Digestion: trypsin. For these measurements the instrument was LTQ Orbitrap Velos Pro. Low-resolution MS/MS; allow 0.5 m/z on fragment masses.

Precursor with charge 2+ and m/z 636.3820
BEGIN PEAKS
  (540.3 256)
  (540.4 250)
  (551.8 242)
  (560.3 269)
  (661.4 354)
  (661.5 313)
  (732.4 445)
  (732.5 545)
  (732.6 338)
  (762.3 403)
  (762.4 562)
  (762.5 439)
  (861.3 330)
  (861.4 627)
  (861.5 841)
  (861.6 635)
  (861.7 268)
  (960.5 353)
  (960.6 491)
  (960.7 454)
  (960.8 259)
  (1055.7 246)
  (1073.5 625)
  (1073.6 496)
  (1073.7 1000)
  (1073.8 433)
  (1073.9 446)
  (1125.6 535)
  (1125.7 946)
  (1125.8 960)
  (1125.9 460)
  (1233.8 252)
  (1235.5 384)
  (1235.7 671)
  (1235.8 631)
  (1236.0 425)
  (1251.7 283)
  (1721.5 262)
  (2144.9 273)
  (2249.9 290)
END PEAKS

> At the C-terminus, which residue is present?
K = lysine.

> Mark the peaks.
560.3: y5
661.4: y6
732.5: y7
861.5: y8
960.6: y9
1073.7: y10
540.3: b5
1125.8: b11
1055.7: y10-H2O

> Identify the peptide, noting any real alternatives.
* VVIVEATTQAIK (prob. 99%)

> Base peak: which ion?
Peak at m/z 1073.7, assigned y10: the last 10 residues (IVEATTQAIK), charge 1+.

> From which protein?
Small ribosomal subunit protein bS6 (rpsF, Q6MUK4, Mycoplasma mycoides), residues 60 to 71.

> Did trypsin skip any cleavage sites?
Zero missed sites.